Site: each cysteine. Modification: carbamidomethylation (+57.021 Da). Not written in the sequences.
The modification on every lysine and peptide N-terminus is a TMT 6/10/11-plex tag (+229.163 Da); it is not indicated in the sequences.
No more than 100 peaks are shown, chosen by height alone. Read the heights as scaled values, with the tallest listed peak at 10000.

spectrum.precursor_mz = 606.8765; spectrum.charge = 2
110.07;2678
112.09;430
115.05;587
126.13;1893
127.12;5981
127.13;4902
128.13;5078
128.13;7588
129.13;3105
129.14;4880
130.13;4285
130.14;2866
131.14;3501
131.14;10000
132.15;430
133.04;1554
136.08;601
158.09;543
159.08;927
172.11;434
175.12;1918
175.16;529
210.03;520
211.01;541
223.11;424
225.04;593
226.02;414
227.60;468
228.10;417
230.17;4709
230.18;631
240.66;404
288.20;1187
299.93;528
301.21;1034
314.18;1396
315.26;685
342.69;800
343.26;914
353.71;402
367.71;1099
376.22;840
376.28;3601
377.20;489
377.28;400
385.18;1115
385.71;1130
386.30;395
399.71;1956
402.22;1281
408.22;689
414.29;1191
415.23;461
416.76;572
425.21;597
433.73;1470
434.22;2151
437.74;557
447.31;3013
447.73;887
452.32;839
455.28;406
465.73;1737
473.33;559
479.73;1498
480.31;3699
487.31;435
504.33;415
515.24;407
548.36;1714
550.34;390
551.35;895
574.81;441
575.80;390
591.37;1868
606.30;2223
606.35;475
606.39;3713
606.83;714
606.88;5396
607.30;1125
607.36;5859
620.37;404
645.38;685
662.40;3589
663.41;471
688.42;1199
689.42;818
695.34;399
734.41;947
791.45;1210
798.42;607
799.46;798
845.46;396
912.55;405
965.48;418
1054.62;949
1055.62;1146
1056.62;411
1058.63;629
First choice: ALHASGAK
Confidence in the match: 0.99
Runners-up: none in contention
Elemental formula: C48[13C]8H95N13[15N]2O14
Intensity explained: 56%
Backbone bonds with an ion: 7 of 7
Species: Mus musculus
Neutral mass: 1211.738 Da
Explained peaks:
y1: 376.28
y2: 447.31
y3: 504.33
y4: 591.37
y5: 662.40
y6: 799.46
y7: 912.55
b1: 301.21
b2: 414.29
b3: 551.35
y3-NH3: 487.31
y5-NH3: 645.38
a2: 386.30
prec++: 606.88
imm. H: 110.07
whole tag: 230.17
reporter ion: 126.13
reporter ion: 127.12
reporter ion: 127.13
reporter ion: 128.13
reporter ion: 128.13
reporter ion: 129.13
reporter ion: 129.14
reporter ion: 130.13
reporter ion: 130.14
reporter ion: 131.14
reporter ion: 131.14
reporter ion M+1: 132.15
y1 M+1: 377.28
y5 M+1: 663.41

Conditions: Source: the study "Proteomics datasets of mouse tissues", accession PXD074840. Sample origin: Mus musculus. Experimental condition: strain: C57BL/6N; sex: male and female mixed in TMT set. Peptides were generated by digestion with trypsin. Fragmentation by HCD; spectra measured on Orbitrap Exploris 240.